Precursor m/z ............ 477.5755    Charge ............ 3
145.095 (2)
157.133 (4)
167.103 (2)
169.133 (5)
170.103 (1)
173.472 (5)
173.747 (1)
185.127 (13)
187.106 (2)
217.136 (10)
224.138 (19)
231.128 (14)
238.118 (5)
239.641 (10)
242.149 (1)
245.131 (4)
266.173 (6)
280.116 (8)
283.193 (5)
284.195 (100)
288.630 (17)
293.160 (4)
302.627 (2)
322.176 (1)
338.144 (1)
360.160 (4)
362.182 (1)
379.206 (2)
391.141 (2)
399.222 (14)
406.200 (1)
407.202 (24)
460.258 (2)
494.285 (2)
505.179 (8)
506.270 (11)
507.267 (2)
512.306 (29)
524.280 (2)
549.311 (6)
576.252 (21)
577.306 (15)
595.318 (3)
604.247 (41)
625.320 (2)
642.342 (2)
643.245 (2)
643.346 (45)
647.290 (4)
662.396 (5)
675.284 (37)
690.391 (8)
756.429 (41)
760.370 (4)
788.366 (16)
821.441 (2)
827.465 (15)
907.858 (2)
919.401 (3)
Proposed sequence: R[Label:13C(6)15N(4)]GS[Phospho]NVALMLDVR[Label:13C(6)15N(4)]
Chance of being right: 0.99
Modifications: a heavy SILAC label on R1, phosphorylation on S3 and a heavy SILAC label on R12
Precursor mass error: +2.2 ppm
Cleavages seen: 9 of 11
From protein: Tyrosine-protein phosphatase non-receptor type 7 (PTPN7, P35236)
Position in protein: 42-53
Protein's organism: Homo sapiens
Neutral mass: 1429.705 Da
Marked peaks:
145.095 (2) none
157.133 (4) none
167.103 (2) none
169.133 (5) none
170.103 (1) none
173.472 (5) none
173.747 (1) none
185.127 (13) y1
187.106 (2) none
217.136 (10) LM-CO internal
224.138 (19) b2
231.128 (14) none
238.118 (5) none
239.641 (10) none
242.149 (1) none
245.131 (4) LM internal
266.173 (6) none
280.116 (8) none
283.193 (5) none
284.195 (100) y2
288.630 (17) none
293.160 (4) b3-H3PO4
302.627 (2) b5²⁺
322.176 (1) y5²⁺
338.144 (1) b6²⁺
360.160 (4) MLD internal
362.182 (1) none
379.206 (2) none
391.141 (2) none
399.222 (14) y3
406.200 (1) none
407.202 (24) b4-H3PO4
460.258 (2) none
494.285 (2) none
505.179 (8) b4
506.270 (11) b5-H3PO4
507.267 (2) b5-H3PO4 M+1
512.306 (29) y4
524.280 (2) none
549.311 (6) none
576.252 (21) a5
577.306 (15) b6-H3PO4
595.318 (3) none
604.247 (41) b5
625.320 (2) none
642.342 (2) none
643.245 (2) none
643.346 (45) y5
647.290 (4) a6
662.396 (5) none
675.284 (37) b6
690.391 (8) b7-H3PO4
756.429 (41) y6
760.370 (4) a7
788.366 (16) b7
821.441 (2) none
827.465 (15) y7
907.858 (2) none
919.401 (3) b8

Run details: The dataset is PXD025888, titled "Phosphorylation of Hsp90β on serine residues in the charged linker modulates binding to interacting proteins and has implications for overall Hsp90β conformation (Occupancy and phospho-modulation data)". Organism of origin: Homo sapiens. Mass spectrometer used: Orbitrap Fusion.